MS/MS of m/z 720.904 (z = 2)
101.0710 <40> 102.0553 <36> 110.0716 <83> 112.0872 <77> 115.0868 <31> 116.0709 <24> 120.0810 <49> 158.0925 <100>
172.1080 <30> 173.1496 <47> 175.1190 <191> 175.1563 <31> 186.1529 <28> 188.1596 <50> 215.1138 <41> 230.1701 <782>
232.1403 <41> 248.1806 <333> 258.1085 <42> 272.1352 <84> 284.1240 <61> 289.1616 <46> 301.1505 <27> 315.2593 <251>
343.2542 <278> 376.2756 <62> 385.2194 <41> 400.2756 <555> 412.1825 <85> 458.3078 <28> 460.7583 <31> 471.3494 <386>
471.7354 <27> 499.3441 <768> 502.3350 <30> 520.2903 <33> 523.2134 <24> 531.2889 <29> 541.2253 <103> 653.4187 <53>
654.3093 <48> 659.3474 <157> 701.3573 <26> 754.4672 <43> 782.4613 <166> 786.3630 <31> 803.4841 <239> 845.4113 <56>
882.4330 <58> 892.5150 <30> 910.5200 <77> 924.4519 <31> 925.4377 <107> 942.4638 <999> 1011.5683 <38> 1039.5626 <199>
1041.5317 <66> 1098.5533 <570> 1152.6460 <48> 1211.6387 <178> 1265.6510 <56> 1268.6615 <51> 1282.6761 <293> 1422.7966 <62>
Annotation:
| m/z | ion |
|---|---|
| 175.1190 | y1 |
| 232.1403 | y2 |
| 289.1616 | y3 |
| 531.2889 | y5 |
| 659.3474 | y6 |
| 845.4113 | y8 |
| 942.4638 | y9 |
| 471.7354 | y9 2+ |
| 1041.5317 | y10 |
| 1098.5533 | y11 |
| 343.2542 | b1 |
| 400.2756 | b2 |
| 499.3441 | b3 |
| 653.4187 | b5 |
| 782.4613 | b6 |
| 910.5200 | b7 |
| 1039.5626 | b8 |
| 1152.6460 | b9 |
| 158.0925 | y1-NH3 |
| 215.1138 | y2-NH3 |
| 272.1352 | y3-NH3 |
| 385.2194 | y4-NH3 |
| 924.4519 | y9-H2O |
| 925.4377 | y9-NH3 |
| 892.5150 | b7-H2O |
| 315.2593 | a1 |
| 471.3494 | a3 |
| 754.4672 | a6 |
| 1011.5683 | a8 |
| 258.1085 | internal-EQ |
| 284.1240 | internal-PGE |
| 412.1825 | internal-PGEQ |
| 541.2253 | internal-PGEQE |
| 654.3093 | internal-PGEQEL |
| 101.0710 | immonium Q |
| 102.0553 | immonium E |
| 112.0872 | immonium R-NH3 |
| 230.1701 | whole tag |
Hits:
1. (tmt)-IGVPGEQELGGR - 50%
2. (tmt)-LGVPGEQELGGR - 50%
The sequence fits with Ile and with Leu.
Neutral mass: 1439.793 Da

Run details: Material from Staphylococcus aureus was analysed. Conditions of this sample: tmt mix: ticagrelor doses and temperatures (2D thermal proteome profiling). Digestion of the proteins employed trypsin. The measurements were made on Q Exactive.